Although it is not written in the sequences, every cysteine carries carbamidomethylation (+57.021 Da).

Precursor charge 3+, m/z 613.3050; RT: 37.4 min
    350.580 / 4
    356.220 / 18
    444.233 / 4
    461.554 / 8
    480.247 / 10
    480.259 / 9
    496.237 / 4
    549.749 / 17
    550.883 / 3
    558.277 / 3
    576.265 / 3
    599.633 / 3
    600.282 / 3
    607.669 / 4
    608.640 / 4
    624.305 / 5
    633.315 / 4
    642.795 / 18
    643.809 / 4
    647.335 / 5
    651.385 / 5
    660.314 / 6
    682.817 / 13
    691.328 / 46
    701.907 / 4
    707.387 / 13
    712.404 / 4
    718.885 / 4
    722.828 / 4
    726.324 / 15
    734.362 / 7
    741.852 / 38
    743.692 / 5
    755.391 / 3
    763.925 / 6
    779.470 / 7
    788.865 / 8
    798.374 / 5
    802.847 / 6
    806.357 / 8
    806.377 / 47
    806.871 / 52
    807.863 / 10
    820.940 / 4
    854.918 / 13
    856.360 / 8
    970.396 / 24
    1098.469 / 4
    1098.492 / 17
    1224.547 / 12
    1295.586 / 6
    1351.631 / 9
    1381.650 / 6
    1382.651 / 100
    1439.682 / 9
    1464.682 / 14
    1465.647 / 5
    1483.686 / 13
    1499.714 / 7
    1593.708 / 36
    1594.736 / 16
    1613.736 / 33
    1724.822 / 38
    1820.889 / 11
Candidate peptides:
  LIETPSVKDEMN[Deamidated]GTFR	probable
PTMs: deamidation on N12
Molecular formula: C79H128N20O28S
Calculated monoisotopic mass: 1836.8928 Da
Precursor mass error: +0.2 ppm
Matched intensity: 38%
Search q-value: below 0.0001
Measured neutral mass: 1836.893 Da
Residues the ladder does not order: S6-V7, D9-E10, M11-N12, G13-R16
Ions assigned:
356.220  b3
480.259  y4
549.749  y9++
642.795  y11++
682.817  y12-NH3++
691.328  y12++
726.324  y6
741.852  y13++
806.377  y14++
970.396  y8
1098.492  y9
1381.650  y12
1464.682  y13-H2O
1724.822  y15

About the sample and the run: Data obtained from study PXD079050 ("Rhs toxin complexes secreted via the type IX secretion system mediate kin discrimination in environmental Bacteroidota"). Organism of origin: Chryseobacterium nematophagum. Recorded for this sample: material: culture supernatant (secreted proteins); genotype: wild type; time: overnight culture; extract: TCA precipitation. The peptides come from proteins digested with trypsin. Source instrument: timsTOF HT.